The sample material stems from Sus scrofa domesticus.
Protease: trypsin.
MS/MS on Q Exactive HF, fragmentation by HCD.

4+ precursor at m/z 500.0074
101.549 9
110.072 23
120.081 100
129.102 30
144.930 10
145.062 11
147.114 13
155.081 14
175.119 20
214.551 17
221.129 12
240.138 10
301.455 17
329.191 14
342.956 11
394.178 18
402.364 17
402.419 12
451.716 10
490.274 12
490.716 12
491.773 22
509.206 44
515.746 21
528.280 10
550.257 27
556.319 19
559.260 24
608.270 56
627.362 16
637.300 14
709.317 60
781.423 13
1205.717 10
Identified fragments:
110.072 → imm. H
175.119 → y1
329.191 → y3
394.178 → b8-18(2+)
451.716 → b9(2+)
515.746 → b11(2+)
550.257 → b12-18(2+)
556.319 → y6
559.260 → b12(2+)
627.362 → y7
637.300 → b14(2+)
781.423 → y9
Peptide: HGNRGEPGPAGSVGPAGAVGPR
How sure: 90%
Other candidates: nothing close
Modifications: none; Formula: C83H133N31O27; Intensity explained: 30%; Bond coverage: 9 of 21; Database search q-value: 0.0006; Protein match: Alpha2 chain of type I collagen (COL1A2, A0A1S7J1Y9); Residues: 975-996; Protein's organism: Sus scrofa